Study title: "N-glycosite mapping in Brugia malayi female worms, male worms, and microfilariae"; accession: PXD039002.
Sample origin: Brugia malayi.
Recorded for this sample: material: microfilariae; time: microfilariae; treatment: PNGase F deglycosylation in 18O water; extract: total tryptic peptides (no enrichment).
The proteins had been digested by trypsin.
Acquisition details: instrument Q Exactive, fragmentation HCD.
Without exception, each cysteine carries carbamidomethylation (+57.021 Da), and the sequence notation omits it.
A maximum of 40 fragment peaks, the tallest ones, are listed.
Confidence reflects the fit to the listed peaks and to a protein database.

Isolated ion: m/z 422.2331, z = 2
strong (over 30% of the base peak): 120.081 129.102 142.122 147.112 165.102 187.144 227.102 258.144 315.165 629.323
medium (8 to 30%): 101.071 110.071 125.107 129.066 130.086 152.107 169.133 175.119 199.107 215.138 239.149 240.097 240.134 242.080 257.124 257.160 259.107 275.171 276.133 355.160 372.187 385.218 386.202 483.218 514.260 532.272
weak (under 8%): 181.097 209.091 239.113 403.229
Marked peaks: 147.11 (y1 +K), 275.17 (y2 +Q), 403.23 (y3 +Q), 532.27 (y4 +E), 629.32 (y5 +P), 315.17 (y5++), 215.14 (b2 +LT), 129.10 (y1-H2O), 130.09 (y1-NH3), 257.16 (y2-H2O), 258.14 (y2-NH3), 385.22 (y3-H2O), 386.20 (y3-NH3), 514.26 (y4-H2O), 187.14 (a2), 355.16 (internal-PEQ), 483.22 (internal-PEQQ), 101.07 (imm Q)
Proposed peptide: LTPEQQK
Reliability: 0.80
Close rivals: ITPEQQK - 0.20
These differ only by I and L, which have the same mass.